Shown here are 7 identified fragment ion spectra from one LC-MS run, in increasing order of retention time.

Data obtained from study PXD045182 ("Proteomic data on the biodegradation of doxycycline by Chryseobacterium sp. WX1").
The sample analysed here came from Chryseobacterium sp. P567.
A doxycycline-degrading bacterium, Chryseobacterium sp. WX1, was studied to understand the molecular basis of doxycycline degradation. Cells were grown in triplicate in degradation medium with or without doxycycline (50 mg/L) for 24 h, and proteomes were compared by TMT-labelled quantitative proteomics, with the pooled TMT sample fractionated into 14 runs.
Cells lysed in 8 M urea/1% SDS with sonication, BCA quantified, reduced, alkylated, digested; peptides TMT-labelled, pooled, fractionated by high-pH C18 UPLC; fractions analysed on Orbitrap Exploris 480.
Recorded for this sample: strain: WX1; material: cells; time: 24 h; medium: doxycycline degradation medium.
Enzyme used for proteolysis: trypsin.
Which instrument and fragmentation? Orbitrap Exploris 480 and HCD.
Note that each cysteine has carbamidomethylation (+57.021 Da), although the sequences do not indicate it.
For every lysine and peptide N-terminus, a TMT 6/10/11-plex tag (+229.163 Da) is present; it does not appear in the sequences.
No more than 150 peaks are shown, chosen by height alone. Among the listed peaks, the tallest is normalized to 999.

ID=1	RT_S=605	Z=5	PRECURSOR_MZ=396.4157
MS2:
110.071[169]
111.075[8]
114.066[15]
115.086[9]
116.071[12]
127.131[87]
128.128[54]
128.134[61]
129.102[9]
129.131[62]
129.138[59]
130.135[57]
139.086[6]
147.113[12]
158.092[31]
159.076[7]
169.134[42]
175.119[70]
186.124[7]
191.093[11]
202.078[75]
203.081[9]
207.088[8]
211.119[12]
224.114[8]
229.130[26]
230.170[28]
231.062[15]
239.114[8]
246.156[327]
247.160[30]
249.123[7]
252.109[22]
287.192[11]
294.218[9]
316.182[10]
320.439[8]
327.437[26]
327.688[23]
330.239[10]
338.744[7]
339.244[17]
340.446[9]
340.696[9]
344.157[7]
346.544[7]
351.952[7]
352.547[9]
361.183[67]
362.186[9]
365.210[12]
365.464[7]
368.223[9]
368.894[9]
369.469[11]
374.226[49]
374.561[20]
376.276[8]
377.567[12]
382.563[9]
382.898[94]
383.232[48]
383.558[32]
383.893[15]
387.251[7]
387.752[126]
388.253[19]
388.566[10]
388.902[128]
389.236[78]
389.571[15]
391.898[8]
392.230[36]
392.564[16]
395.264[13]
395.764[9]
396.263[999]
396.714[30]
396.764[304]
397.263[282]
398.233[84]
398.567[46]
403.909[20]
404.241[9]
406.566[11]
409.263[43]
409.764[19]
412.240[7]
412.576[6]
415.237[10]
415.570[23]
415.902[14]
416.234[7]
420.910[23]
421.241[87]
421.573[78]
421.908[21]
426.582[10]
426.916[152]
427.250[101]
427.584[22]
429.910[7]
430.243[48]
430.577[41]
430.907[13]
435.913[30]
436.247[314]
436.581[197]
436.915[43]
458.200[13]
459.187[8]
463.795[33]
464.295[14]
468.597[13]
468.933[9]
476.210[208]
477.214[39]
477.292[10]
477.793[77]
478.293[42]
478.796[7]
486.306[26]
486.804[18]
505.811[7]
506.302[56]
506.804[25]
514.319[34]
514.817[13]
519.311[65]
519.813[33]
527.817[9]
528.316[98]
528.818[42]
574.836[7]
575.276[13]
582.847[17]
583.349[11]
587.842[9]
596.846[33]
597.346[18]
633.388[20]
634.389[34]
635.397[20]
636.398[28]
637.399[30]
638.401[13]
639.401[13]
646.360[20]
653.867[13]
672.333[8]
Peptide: KTEHTHNPVDDAR
Estimated confidence: very strong, 99%
Also possible: none close
Assigned peaks: 175.119 -> y1, 246.156 -> y2, 361.183 -> y3, 476.210 -> y4, 575.276 -> y5, 672.333 -> y6, 294.218 -> b1(2+), 409.263 -> b3(2+), 477.793 -> b4(2+), 528.316 -> b5(2+), 352.547 -> b5(3+), 596.846 -> b6(2+), 398.233 -> b6(3+), 653.867 -> b7(2+), 436.247 -> b7(3+), 468.597 -> b8(3+), 158.092 -> y1-NH3, 229.130 -> y2-NH3, 344.157 -> y3-NH3, 458.200 -> y4-H2O, 459.187 -> y4-NH3, 519.311 -> b5-H2O(2+), 587.842 -> b6-H2O(2+), 211.119 -> internal HT-CO, 224.114 -> internal HN-CO, 231.062 -> internal DD, 239.114 -> internal HT, 252.109 -> internal HN, 110.071 -> immonium H, 230.170 -> whole tag, 127.131 -> tag reporter, 128.128 -> tag reporter, 128.134 -> tag reporter, 129.131 -> tag reporter, 129.138 -> tag reporter, 130.135 -> tag reporter, 111.075 -> immonium H M+1, 247.160 -> y2 M+1, 362.186 -> y3 M+1, 398.567 -> b6(3+) M+1, 409.764 -> b3(2+) M+1, 436.581 -> b7(3+) M+1, 436.915 -> b7(3+) M+2, 468.933 -> b8(3+) M+1, 477.214 -> y4 M+1, 478.293 -> b4(2+) M+1, 478.796 -> b4(2+) M+2, 519.813 -> b5-H2O(2+) M+1, 528.818 -> b5(2+) M+1, 597.346 -> b6(2+) M+1

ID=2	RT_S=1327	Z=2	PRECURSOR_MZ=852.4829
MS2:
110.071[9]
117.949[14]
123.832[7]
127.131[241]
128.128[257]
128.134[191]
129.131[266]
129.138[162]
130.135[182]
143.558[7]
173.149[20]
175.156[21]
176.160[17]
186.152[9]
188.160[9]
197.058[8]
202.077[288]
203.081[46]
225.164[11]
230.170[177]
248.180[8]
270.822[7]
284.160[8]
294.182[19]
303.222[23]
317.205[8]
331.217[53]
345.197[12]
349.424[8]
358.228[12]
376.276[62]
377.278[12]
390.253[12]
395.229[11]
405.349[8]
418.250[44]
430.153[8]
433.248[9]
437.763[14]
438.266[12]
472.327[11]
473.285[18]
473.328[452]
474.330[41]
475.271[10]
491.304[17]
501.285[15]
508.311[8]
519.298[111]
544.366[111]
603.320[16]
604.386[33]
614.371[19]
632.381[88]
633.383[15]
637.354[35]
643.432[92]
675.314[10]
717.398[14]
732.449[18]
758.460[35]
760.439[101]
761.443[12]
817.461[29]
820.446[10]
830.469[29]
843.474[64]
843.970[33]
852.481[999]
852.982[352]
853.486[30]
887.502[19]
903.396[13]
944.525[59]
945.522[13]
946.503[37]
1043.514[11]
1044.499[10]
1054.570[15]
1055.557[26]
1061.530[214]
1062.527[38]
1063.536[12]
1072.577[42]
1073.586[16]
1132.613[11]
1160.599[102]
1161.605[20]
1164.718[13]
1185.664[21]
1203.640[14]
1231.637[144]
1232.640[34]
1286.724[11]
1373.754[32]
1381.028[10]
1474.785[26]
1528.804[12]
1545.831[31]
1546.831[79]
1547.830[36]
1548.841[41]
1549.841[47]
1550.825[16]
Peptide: TSTIQGEDVAPK
Estimated confidence: very strong, 99%
Also possible: none close
Assigned peaks: 376.276 -> y1, 473.328 -> y2, 544.366 -> y3, 643.432 -> y4, 758.460 -> y5, 887.502 -> y6, 944.525 -> y7, 1072.577 -> y8, 1185.664 -> y9, 1286.724 -> y10, 1373.754 -> y11, 331.217 -> b1, 418.250 -> b2, 519.298 -> b3, 632.381 -> b4, 760.439 -> b5, 817.461 -> b6, 946.503 -> b7, 1061.530 -> b8, 1160.599 -> b9, 1231.637 -> b10, 1054.570 -> y8-H2O, 1055.557 -> y8-NH3, 501.285 -> b3-H2O, 614.371 -> b4-H2O, 1043.514 -> b8-H2O, 1044.499 -> b8-NH3, 303.222 -> a1, 390.253 -> a2, 491.304 -> a3, 604.386 -> a4, 732.449 -> a5, 1203.640 -> a10, 843.474 -> prec-H2O(2+), 852.481 -> prec(2+), 230.170 -> whole tag, 127.131 -> tag reporter, 128.128 -> tag reporter, 128.134 -> tag reporter, 129.131 -> tag reporter, 129.138 -> tag reporter, 130.135 -> tag reporter, 377.278 -> y1 M+1, 474.330 -> y2 M+1, 633.383 -> b4 M+1, 761.443 -> b5 M+1, 843.970 -> prec-H2O(2+) M+1, 852.982 -> prec(2+) M+1, 853.486 -> prec(2+) M+2, 945.522 -> y7 M+1, 1062.527 -> b8 M+1, 1063.536 -> b8 M+2, 1073.586 -> y8 M+1, 1161.605 -> b9 M+1, 1232.640 -> b10 M+1

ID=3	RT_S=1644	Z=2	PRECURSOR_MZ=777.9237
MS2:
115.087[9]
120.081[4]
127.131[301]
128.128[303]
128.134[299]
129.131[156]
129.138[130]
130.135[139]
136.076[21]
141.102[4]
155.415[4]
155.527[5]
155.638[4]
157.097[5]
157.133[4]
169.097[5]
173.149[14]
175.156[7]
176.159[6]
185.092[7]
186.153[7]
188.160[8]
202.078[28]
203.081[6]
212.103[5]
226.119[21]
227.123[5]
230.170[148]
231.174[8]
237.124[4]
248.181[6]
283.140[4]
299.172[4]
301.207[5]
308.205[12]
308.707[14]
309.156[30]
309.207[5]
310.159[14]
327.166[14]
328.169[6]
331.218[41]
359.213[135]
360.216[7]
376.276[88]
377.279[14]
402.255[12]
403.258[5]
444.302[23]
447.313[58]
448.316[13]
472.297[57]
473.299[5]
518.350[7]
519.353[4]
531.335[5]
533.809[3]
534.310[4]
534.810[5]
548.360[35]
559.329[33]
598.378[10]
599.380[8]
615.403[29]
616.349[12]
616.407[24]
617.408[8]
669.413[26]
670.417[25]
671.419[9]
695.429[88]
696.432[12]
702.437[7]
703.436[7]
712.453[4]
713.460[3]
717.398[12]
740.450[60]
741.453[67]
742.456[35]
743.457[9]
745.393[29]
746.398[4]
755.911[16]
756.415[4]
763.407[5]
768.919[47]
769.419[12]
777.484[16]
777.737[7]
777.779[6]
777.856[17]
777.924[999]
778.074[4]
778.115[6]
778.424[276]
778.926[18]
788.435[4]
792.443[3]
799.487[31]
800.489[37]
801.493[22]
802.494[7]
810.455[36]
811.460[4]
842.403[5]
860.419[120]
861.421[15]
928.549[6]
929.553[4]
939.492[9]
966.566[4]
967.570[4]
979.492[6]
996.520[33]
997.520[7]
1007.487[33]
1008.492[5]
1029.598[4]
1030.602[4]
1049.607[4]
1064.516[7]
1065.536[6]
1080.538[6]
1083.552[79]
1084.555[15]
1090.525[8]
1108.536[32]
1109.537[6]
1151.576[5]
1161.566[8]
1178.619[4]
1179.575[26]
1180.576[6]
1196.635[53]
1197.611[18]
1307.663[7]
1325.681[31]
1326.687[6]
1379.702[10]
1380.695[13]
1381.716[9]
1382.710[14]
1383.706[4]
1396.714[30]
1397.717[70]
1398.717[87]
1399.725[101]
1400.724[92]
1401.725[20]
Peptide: EISGEDFTAK
Estimated confidence: very strong, 99%
Also possible: none close
Assigned peaks: 376.276 -> y1, 447.313 -> y2, 548.360 -> y3, 695.429 -> y4, 810.455 -> y5, 939.492 -> y6, 996.520 -> y7, 1083.552 -> y8, 1196.635 -> y9, 359.213 -> b1, 472.297 -> b2, 559.329 -> b3, 616.349 -> b4, 745.393 -> b5, 860.419 -> b6, 1007.487 -> b7, 1108.536 -> b8, 1179.575 -> b9, 792.443 -> y5-H2O, 979.492 -> y7-NH3, 1065.536 -> y8-H2O, 1178.619 -> y9-H2O, 842.403 -> b6-H2O, 1090.525 -> b8-H2O, 1161.566 -> b9-H2O, 331.218 -> a1, 444.302 -> a2, 531.335 -> a3, 717.398 -> a5, 1080.538 -> a8, 1151.576 -> a9, 768.919 -> prec-H2O(2+), 777.924 -> prec(2+), 120.081 -> immonium F, 230.170 -> whole tag, 127.131 -> tag reporter, 128.128 -> tag reporter, 128.134 -> tag reporter, 129.131 -> tag reporter, 129.138 -> tag reporter, 130.135 -> tag reporter, 231.174 -> whole tag M+1, 360.216 -> b1 M+1, 377.279 -> y1 M+1, 448.316 -> y2 M+1, 473.299 -> b2 M+1, 696.432 -> y4 M+1, 746.398 -> b5 M+1, 769.419 -> prec-H2O(2+) M+1, 778.424 -> prec(2+) M+1, 778.926 -> prec(2+) M+2, 811.460 -> y5 M+1, 861.421 -> b6 M+1, 997.520 -> y7 M+1, 1008.492 -> b7 M+1, 1084.555 -> y8 M+1, 1109.537 -> b8 M+1, 1180.576 -> b9 M+1

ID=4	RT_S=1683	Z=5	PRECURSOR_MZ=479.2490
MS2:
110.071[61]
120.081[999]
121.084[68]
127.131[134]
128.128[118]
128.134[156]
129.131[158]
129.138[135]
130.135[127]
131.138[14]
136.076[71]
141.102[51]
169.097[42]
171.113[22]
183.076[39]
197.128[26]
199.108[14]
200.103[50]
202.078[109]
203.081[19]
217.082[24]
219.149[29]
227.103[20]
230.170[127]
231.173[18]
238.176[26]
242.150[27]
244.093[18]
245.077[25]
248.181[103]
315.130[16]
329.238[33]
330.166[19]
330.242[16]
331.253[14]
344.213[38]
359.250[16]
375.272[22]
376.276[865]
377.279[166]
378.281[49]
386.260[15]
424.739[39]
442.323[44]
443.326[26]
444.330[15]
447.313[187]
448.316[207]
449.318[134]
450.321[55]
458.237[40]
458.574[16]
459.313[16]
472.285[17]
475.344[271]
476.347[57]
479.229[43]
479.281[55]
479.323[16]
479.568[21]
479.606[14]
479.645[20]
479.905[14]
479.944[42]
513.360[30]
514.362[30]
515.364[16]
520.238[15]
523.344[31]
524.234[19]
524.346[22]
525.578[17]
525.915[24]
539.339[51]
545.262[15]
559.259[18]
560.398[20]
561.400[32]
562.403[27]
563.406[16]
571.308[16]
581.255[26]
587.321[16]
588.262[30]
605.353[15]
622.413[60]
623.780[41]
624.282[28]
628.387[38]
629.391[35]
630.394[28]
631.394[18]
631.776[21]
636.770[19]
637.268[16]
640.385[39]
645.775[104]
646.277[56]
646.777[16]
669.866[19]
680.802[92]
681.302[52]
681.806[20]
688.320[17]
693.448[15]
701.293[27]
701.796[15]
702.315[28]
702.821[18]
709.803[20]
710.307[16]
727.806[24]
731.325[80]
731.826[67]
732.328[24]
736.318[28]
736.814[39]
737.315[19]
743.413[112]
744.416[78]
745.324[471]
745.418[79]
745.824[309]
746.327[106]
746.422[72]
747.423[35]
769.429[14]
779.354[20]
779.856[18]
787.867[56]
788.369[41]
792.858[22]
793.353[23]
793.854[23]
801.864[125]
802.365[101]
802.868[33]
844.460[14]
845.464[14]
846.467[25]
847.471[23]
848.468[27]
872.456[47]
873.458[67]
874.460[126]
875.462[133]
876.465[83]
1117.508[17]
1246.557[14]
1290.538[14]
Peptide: AQDAYSDHENEIPAFVK
Estimated confidence: very strong, 99%
Also possible: none close
Assigned peaks: 376.276 -> y1, 475.344 -> y2, 238.176 -> y2(2+), 622.413 -> y3, 693.448 -> y4, 1117.508 -> b8, 559.259 -> b8(2+), 1246.557 -> b9, 623.780 -> b9(2+), 680.802 -> b10(2+), 745.324 -> b11(2+), 801.864 -> b12(2+), 359.250 -> y1-NH3, 736.318 -> b11-H2O(2+), 736.814 -> b11-NH3(2+), 792.858 -> b12-H2O(2+), 793.353 -> b12-NH3(2+), 141.102 -> internal PA-CO, 169.097 -> internal PA, 244.093 -> internal QD, 315.130 -> internal QDA, 110.071 -> immonium H, 120.081 -> immonium F, 136.076 -> immonium Y, 230.170 -> whole tag, 127.131 -> tag reporter, 128.128 -> tag reporter, 128.134 -> tag reporter, 129.131 -> tag reporter, 129.138 -> tag reporter, 130.135 -> tag reporter, 131.138 -> tag reporter, 121.084 -> immonium F M+1, 231.173 -> whole tag M+1, 377.279 -> y1 M+1, 378.281 -> y1 M+2, 476.347 -> y2 M+1, 624.282 -> b9(2+) M+1, 681.302 -> b10(2+) M+1, 681.806 -> b10(2+) M+2, 737.315 -> b11-NH3(2+) M+1, 745.824 -> b11(2+) M+1, 746.327 -> b11(2+) M+2, 793.854 -> b12-NH3(2+) M+1, 802.365 -> b12(2+) M+1, 802.868 -> b12(2+) M+2

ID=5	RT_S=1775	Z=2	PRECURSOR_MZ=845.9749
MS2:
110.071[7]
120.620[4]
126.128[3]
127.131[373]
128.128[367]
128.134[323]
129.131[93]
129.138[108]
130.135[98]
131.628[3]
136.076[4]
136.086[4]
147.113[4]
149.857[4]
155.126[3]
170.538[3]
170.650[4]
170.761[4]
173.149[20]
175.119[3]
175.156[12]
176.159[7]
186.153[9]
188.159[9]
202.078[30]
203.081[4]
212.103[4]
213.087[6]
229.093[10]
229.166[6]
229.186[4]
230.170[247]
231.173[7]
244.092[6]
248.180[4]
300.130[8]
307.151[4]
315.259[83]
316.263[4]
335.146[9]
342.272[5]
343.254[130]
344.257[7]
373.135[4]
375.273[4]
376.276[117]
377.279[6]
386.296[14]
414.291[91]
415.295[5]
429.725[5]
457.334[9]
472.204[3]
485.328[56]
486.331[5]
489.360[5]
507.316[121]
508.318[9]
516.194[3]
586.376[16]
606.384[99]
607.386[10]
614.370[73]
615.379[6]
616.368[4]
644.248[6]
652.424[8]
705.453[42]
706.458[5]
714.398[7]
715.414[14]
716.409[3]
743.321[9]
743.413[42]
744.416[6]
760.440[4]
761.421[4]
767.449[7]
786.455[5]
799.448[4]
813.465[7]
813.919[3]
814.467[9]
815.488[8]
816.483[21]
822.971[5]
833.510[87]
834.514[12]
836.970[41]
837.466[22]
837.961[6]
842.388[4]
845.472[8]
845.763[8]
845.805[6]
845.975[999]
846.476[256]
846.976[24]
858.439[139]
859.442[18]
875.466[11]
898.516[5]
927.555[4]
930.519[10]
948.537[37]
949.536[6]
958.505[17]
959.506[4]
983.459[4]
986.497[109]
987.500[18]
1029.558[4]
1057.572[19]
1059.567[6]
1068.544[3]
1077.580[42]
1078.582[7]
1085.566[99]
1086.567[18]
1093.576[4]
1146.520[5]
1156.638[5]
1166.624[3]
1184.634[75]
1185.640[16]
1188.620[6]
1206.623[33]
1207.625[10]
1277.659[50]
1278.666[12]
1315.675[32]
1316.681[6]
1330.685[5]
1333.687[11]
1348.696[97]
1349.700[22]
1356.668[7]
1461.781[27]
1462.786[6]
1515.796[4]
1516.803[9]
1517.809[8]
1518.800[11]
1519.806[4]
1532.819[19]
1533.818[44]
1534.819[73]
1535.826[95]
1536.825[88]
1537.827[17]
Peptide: IAAEEDQVVMK
Estimated confidence: very strong, 99%
Also possible: none close
Assigned peaks: 376.276 -> y1, 507.316 -> y2, 606.384 -> y3, 705.453 -> y4, 833.510 -> y5, 948.537 -> y6, 1077.580 -> y7, 1206.623 -> y8, 1277.659 -> y9, 1348.696 -> y10, 343.254 -> b1, 414.291 -> b2, 485.328 -> b3, 614.370 -> b4, 743.413 -> b5, 858.439 -> b6, 986.497 -> b7, 1085.566 -> b8, 1184.634 -> b9, 1315.675 -> b10, 816.483 -> y5-NH3, 930.519 -> y6-H2O, 1059.567 -> y7-H2O, 1188.620 -> y8-H2O, 1330.685 -> y10-H2O, 1068.544 -> b8-NH3, 1166.624 -> b9-H2O, 315.259 -> a1, 386.296 -> a2, 457.334 -> a3, 586.376 -> a4, 715.414 -> a5, 958.505 -> a7, 1057.572 -> a8, 1156.638 -> a9, 836.970 -> prec-H2O(2+), 845.975 -> prec(2+), 244.092 -> internal DQ, 373.135 -> internal EDQ, 472.204 -> internal EDQV, 230.170 -> whole tag, 126.128 -> tag reporter, 127.131 -> tag reporter, 128.128 -> tag reporter, 128.134 -> tag reporter, 129.131 -> tag reporter, 129.138 -> tag reporter, 130.135 -> tag reporter, 231.173 -> whole tag M+1, 316.263 -> a1 M+1, 344.257 -> b1 M+1, 377.279 -> y1 M+1, 415.295 -> b2 M+1, 486.331 -> b3 M+1, 508.318 -> y2 M+1, 607.386 -> y3 M+1, 615.379 -> b4 M+1, 706.458 -> y4 M+1, 744.416 -> b5 M+1, 834.514 -> y5 M+1, 837.466 -> prec-H2O(2+) M+1, 837.961 -> prec-H2O(2+) M+2, 846.476 -> prec(2+) M+1, 846.976 -> prec(2+) M+2, 859.442 -> b6 M+1, 949.536 -> y6 M+1, 959.506 -> a7 M+1, 987.500 -> b7 M+1, 1078.582 -> y7 M+1, 1086.567 -> b8 M+1, 1185.640 -> b9 M+1, 1207.625 -> y8 M+1, 1278.666 -> y9 M+1, 1316.681 -> b10 M+1, 1349.700 -> y10 M+1

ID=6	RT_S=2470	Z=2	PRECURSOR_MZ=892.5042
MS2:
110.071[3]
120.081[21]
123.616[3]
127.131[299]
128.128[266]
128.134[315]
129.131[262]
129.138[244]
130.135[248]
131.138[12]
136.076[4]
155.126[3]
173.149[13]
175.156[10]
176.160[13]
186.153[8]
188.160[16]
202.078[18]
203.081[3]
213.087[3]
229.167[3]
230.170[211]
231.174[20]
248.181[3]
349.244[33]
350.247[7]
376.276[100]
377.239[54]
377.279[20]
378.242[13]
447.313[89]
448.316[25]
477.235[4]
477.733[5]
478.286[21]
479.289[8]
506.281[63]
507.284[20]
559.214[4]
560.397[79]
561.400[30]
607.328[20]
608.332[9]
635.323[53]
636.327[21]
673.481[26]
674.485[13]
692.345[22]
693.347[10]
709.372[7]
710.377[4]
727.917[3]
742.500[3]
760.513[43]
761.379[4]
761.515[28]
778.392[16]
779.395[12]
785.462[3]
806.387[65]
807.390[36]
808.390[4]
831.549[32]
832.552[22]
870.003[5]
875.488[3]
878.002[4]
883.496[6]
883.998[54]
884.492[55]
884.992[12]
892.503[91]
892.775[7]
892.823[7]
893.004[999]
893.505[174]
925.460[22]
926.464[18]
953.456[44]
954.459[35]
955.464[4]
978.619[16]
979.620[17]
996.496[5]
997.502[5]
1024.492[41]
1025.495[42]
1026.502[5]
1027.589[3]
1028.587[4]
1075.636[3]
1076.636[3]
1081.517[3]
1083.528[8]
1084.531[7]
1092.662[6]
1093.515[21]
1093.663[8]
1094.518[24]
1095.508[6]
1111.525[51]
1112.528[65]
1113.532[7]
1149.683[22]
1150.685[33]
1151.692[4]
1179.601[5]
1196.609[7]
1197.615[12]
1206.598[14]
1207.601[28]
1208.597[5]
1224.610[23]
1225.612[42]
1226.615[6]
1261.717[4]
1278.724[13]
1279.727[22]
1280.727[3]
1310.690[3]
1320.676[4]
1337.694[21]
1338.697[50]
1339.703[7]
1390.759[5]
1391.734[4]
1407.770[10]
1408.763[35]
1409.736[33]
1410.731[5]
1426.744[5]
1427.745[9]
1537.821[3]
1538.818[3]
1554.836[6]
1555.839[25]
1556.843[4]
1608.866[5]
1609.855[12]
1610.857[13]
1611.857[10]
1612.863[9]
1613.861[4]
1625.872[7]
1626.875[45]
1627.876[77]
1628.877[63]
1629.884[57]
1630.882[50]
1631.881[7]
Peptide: FEEGNFASILAK
Estimated confidence: very strong, 99%
Also possible: none close
Assigned peaks: 376.276 -> y1, 447.313 -> y2, 560.397 -> y3, 673.481 -> y4, 760.513 -> y5, 831.549 -> y6, 978.619 -> y7, 1092.662 -> y8, 1149.683 -> y9, 1278.724 -> y10, 1407.770 -> y11, 377.239 -> b1, 506.281 -> b2, 635.323 -> b3, 692.345 -> b4, 806.387 -> b5, 953.456 -> b6, 1024.492 -> b7, 1111.525 -> b8, 1224.610 -> b9, 1337.694 -> b10, 742.500 -> y5-H2O, 1075.636 -> y8-NH3, 1093.515 -> b8-H2O, 1206.598 -> b9-H2O, 1320.676 -> b10-NH3, 349.244 -> a1, 478.286 -> a2, 607.328 -> a3, 778.392 -> a5, 925.460 -> a6, 996.496 -> a7, 1083.528 -> a8, 1196.609 -> a9, 883.496 -> prec-H2O(2+), 883.998 -> prec-NH3(2+), 892.503 -> prec(2+), 120.081 -> immonium F, 230.170 -> whole tag, 127.131 -> tag reporter, 128.128 -> tag reporter, 128.134 -> tag reporter, 129.131 -> tag reporter, 129.138 -> tag reporter, 130.135 -> tag reporter, 131.138 -> tag reporter, 231.174 -> whole tag M+1, 350.247 -> a1 M+1, 377.279 -> y1 M+1, 378.242 -> b1 M+1, 448.316 -> y2 M+1, 479.289 -> a2 M+1, 507.284 -> b2 M+1, 561.400 -> y3 M+1, 608.332 -> a3 M+1, 636.327 -> b3 M+1, 674.485 -> y4 M+1, 693.347 -> b4 M+1, 761.515 -> y5 M+1, 779.395 -> a5 M+1, 807.390 -> b5 M+1, 808.390 -> b5 M+2, 832.552 -> y6 M+1, 884.492 -> prec-NH3(2+) M+1, 884.992 -> prec-NH3(2+) M+2, 926.464 -> a6 M+1, 954.459 -> b6 M+1, 955.464 -> b6 M+2, 979.620 -> y7 M+1, 997.502 -> a7 M+1, 1025.495 -> b7 M+1, 1026.502 -> b7 M+2, 1076.636 -> y8-NH3 M+1, 1084.531 -> a8 M+1, 1093.663 -> y8 M+1, 1094.518 -> b8-H2O M+1, 1112.528 -> b8 M+1, 1113.532 -> b8 M+2

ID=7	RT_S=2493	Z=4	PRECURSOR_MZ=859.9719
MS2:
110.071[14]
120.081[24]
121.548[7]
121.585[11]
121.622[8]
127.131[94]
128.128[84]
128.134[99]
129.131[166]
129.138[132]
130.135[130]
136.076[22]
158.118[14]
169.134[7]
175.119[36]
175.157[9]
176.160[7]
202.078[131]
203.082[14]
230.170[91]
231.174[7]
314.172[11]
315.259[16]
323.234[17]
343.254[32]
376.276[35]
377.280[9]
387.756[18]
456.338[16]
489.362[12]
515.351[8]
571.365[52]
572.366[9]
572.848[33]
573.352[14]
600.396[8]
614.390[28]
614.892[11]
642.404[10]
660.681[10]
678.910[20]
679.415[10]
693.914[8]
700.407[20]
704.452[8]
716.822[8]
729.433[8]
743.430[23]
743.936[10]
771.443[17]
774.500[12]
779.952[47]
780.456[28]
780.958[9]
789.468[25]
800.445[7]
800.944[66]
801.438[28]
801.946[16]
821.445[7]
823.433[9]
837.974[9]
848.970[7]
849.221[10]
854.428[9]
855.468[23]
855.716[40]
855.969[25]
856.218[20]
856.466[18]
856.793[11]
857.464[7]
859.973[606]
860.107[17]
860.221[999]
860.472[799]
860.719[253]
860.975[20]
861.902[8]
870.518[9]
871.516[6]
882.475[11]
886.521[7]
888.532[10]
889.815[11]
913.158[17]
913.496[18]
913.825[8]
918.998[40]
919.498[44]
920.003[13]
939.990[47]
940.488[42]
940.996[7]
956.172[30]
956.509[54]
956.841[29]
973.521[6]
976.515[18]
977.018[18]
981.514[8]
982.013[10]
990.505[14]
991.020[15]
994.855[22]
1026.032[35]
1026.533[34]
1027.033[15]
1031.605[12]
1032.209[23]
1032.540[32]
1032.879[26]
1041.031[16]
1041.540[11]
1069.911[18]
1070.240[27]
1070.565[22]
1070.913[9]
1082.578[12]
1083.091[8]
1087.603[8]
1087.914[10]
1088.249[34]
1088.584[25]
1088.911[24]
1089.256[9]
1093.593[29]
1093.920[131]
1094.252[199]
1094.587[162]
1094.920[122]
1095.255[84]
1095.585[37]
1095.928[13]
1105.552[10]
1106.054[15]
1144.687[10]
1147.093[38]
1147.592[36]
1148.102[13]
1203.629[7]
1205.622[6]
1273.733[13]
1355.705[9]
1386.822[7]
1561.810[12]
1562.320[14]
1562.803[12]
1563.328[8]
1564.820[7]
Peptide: LLDEAVKEEDYDTALEIQEEIKR
Estimated confidence: very strong, 99%
Also possible: none close
Assigned peaks: 175.119 -> y1, 323.234 -> y3(2+), 774.500 -> y4, 387.756 -> y4(2+), 1031.605 -> y6, 1144.687 -> y7, 572.848 -> y7(2+), 1273.733 -> y8, 1386.822 -> y9, 693.914 -> y9(2+), 729.433 -> y10(2+), 779.952 -> y11(2+), 918.998 -> y13(2+), 976.515 -> y14(2+), 1041.031 -> y15(2+), 1105.552 -> y16(2+), 913.158 -> y19(3+), 956.172 -> y20(3+), 1032.209 -> y22(3+), 343.254 -> b1, 456.338 -> b2, 571.365 -> b3, 700.407 -> b4, 771.443 -> b5, 870.518 -> b6, 614.390 -> b7(2+), 678.910 -> b8(2+), 743.430 -> b9(2+), 800.944 -> b10(2+), 882.475 -> b11(2+), 939.990 -> b12(2+), 990.505 -> b13(2+), 1026.032 -> b14(2+), 1082.578 -> b15(2+), 1147.093 -> b16(2+), 1203.629 -> b17(2+), 1088.249 -> b22(3+), 515.351 -> y2-NH3, 886.521 -> y5-NH3, 981.514 -> b13-H2O(2+), 315.259 -> a1, 855.468 -> prec-H2O(4+), 855.716 -> prec-NH3(4+), 859.973 -> prec(4+), 314.172 -> internal ALE, 136.076 -> immonium Y, 230.170 -> whole tag, 127.131 -> tag reporter, 128.128 -> tag reporter, 128.134 -> tag reporter, 129.131 -> tag reporter, 129.138 -> tag reporter, 130.135 -> tag reporter, 231.174 -> whole tag M+1, 572.366 -> b3 M+1, 573.352 -> y7(2+) M+1, 614.892 -> b7(2+) M+1, 679.415 -> b8(2+) M+1, 743.936 -> b9(2+) M+1, 780.456 -> y11(2+) M+1, 780.958 -> y11(2+) M+2, 855.969 -> prec-NH3(4+) M+1, 856.218 -> prec-NH3(4+) M+2, 856.466 -> prec-NH3(4+) M+3, 860.221 -> prec(4+) M+1, 860.472 -> prec(4+) M+2, 860.719 -> prec(4+) M+3, 871.516 -> b6 M+1, 913.496 -> y19(3+) M+1, 913.825 -> y19(3+) M+2, 919.498 -> y13(2+) M+1, 920.003 -> y13(2+) M+2, 940.488 -> b12(2+) M+1, 940.996 -> b12(2+) M+2, 956.509 -> y20(3+) M+1, 956.841 -> y20(3+) M+2, 977.018 -> y14(2+) M+1, 982.013 -> b13-H2O(2+) M+1, 1026.533 -> b14(2+) M+1, 1027.033 -> b14(2+) M+2, 1032.540 -> y22(3+) M+1, 1032.879 -> y22(3+) M+2, 1041.540 -> y15(2+) M+1, 1088.584 -> b22(3+) M+1, 1088.911 -> b22(3+) M+2, 1106.054 -> y16(2+) M+1, 1147.592 -> b16(2+) M+1, 1148.102 -> b16(2+) M+2